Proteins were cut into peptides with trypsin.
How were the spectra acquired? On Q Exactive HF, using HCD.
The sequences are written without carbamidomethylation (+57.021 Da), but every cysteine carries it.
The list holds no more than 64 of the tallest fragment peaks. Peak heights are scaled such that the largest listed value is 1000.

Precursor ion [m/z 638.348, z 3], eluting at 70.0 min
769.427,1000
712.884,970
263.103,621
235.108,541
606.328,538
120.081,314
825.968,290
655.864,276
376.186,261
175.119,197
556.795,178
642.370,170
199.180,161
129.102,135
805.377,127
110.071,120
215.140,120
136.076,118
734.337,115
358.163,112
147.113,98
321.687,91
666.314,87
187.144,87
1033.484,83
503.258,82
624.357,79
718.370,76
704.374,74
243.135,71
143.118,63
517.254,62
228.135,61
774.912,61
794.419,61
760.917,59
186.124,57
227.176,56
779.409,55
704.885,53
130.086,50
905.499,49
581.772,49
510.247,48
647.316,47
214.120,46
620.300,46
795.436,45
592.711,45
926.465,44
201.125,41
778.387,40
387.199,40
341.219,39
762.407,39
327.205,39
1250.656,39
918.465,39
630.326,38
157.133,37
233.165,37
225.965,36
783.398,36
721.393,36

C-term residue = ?
R, arginine.

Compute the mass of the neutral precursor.
1912.022 Da, which is the difference m/z − 1.00728 multiplied by 3.

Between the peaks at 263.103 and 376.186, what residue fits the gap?
Subtraction gives 113.083, which matches the residue mass of leucine or isoleucine (L/I) (113.084).

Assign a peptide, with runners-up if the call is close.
{"DFIINVVNQLDVRPDR": "99%"}

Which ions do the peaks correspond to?
- 769.427: y13^2
- 712.884: y12^2
- 263.103: b2
- 235.108: a2
- 606.328: y10^2
- 120.081: F immonium
- 825.968: y14^2
- 655.864: y11^2
- 376.186: b3
- 175.119: y1
- 556.795: y9^2
- 642.370: y5
- 199.180: int. II-CO
- 321.687: y5^2
- 624.357: y5-H2O
- 704.374: y12-NH3^2
- 228.135: int. IN
- 760.917: y13-NH3^2
- 186.124: int. NV-CO
- 227.176: int. II
- 214.120: int. NV
- 387.199: y3
- 341.219: int. IIN
- 327.205: int. INV

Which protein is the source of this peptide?
VWFA domain-containing protein (F2P81_020775, A0A6A4S1K5), residues 761 to 776; number of other genes with the same peptide: 1.

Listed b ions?
b2 and b3.

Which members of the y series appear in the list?
y1, y3, y5, y9, y10, y11, y12, y13 and y14.

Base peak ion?
Peak m/z 769.427 -> y13^2: the last 13 residues (INVVNQLDVRPDR), charge 2+.